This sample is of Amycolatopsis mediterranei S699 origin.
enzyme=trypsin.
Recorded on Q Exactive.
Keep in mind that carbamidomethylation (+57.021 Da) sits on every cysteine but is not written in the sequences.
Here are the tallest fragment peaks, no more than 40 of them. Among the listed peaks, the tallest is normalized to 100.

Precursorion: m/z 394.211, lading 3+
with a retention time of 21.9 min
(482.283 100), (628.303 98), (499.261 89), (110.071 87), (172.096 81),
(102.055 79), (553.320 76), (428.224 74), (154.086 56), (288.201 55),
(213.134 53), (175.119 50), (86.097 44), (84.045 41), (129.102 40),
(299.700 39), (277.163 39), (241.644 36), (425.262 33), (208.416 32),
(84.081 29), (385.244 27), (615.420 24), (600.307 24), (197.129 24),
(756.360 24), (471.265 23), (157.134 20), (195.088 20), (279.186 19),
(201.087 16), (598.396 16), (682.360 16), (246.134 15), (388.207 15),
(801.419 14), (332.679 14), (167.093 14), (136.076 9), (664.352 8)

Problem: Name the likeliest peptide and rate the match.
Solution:
1. ARAEAEAGHIR, 99%

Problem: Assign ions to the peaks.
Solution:
84.045,imm(E-H2O)
86.097,imm(L/I)
102.055,imm(E)
110.071,imm(H)
167.093,internal-GH-CO
175.119,y1
195.088,internal-GH
201.087,internal-AE
213.134,y3++
241.644,y4++
277.163,y5++
288.201,y2
332.679,y6-H2O++
388.207,precursor-H2O+++
425.262,y3
428.224,b4
471.265,a5
482.283,y4
499.261,b5
553.320,y5
600.307,a6
628.303,b6
664.352,y6-H2O
682.360,y6
756.360,b8

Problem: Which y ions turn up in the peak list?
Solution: y1, y2, y3, y4, y5 and y6.

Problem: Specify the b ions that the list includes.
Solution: b4, b5, b6 and b8.

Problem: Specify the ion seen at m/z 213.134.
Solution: m/z 213.134 represents y3++, namely the last 3 residues (HIR), charge 2+.